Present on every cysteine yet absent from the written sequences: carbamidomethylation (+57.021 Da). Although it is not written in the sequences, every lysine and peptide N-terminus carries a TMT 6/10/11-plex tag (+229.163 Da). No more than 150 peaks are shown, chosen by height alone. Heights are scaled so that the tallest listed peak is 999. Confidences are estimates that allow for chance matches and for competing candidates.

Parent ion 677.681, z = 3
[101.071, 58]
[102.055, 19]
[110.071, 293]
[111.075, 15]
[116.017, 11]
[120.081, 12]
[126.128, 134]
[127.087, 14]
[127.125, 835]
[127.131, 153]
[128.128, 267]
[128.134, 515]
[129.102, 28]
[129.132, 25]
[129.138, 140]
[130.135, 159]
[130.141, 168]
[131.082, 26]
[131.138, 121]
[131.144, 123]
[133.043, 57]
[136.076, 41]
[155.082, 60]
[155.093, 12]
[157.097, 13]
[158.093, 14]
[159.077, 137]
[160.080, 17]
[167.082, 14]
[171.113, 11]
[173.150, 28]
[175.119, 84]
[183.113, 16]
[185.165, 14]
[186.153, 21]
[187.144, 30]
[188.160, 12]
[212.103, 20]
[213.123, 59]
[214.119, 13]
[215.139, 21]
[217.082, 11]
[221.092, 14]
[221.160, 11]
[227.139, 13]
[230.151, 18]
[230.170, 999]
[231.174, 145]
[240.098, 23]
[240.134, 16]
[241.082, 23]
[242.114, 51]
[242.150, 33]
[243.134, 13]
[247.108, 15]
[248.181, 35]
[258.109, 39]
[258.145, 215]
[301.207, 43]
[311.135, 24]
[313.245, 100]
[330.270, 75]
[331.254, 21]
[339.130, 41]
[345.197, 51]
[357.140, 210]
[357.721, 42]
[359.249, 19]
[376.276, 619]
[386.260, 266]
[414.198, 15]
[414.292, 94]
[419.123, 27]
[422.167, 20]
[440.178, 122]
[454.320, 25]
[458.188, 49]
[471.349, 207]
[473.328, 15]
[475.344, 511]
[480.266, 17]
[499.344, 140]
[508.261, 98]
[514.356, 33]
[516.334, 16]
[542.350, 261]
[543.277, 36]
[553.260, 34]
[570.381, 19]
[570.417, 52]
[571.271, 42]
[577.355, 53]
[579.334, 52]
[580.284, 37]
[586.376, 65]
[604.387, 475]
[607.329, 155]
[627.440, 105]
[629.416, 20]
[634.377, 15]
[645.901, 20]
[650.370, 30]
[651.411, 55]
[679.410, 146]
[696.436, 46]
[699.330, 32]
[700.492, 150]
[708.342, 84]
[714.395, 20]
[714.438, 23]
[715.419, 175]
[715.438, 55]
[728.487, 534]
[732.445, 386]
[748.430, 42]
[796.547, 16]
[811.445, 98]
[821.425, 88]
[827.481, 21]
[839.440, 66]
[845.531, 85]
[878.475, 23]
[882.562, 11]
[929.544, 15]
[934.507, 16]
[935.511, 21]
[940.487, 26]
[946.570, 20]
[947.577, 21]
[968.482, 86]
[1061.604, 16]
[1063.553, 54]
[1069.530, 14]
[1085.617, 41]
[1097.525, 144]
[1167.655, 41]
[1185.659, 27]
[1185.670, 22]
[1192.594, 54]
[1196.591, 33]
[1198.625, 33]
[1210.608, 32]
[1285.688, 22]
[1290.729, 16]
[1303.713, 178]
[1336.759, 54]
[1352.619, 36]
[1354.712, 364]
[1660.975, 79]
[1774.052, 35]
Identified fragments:
230.170,intact tag
127.125,reporter
128.134,reporter
110.071,immonium H
128.128,reporter
542.350,b3
130.141,reporter
130.135,reporter
127.131,reporter
679.410,b4
231.174,intact tag+i
1097.525,b7
129.138,reporter
126.128,reporter
131.144,reporter
131.138,reporter
811.445,a5
414.292,b2
821.425,y6
968.482,b6
175.119,y1
708.342,y5
839.440,b5
101.071,immonium Q
133.043,immonium C(cam)
651.411,a4
1063.553,y8
1192.594,y9
301.207,b1
136.076,immonium Y
580.284,y4
1352.619,y10
514.356,a3
1210.608,b8
940.487,a6
129.132,reporter
102.055,immonium E
934.507,y7
111.075,immonium H+i
1069.530,a7
158.093,y1-NH3
Matches:
- ALQHCEELIQQYNR | firm
Calculated monoisotopic mass: 2030.0206 Da
Bonds covered: 11 of 13
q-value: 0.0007
From protein: Wings apart-like protein homolog (WAPL, Q7Z5K2)
Position in protein: 887-900
Species: Homo sapiens
Observed mass: 2030.021 Da
Stretches of unproven order: Q11-N13

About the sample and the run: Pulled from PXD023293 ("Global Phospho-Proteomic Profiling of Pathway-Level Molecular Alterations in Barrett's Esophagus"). Sample source (organism): Homo sapiens. Sample conditions: material: esophageal biopsy; multiplexed: Barrett's esophagus, paired adjacent normal and non-Barrett's control biopsies. Protein digestion was performed with trypsin. The measurements were made on Q Exactive HF-X. Fragment m/z values are singly charged equivalents where a charge could be assigned, and as recorded otherwise.